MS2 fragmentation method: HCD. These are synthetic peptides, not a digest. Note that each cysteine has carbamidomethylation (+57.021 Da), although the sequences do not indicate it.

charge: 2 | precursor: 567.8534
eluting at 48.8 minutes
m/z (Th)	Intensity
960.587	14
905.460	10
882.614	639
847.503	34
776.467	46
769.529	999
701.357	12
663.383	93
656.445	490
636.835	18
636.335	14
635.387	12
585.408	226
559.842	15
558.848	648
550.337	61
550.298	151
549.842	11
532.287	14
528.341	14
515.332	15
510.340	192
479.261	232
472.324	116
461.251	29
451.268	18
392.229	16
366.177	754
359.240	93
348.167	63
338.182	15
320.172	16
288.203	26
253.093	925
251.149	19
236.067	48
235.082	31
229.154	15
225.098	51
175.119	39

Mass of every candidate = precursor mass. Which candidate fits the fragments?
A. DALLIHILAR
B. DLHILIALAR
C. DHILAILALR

It's C: DHILAILALR. Count the b and y ions that match: 7 for A, 9 for B and 17 for C.

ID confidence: 99%
Labelled peaks: y1 at 175.119; a2 at 225.098; b2-H2O at 235.082; HI internal at 251.149; b2 at 253.093; y2 at 288.203; a3 at 338.182; b3-H2O at 348.167; y3 at 359.240; b3 at 366.177; a4 at 451.268; b4-H2O at 461.251; y4 at 472.324; b4 at 479.261; y9(2+) at 510.340; b5-H2O at 532.287; b5 at 550.298; parent-H2O(2+) at 558.848; y5 at 585.408; a6 at 635.387; y6 at 656.445; b6 at 663.383; y7 at 769.529; b7 at 776.467; b8 at 847.503; y8 at 882.614; b9 at 960.587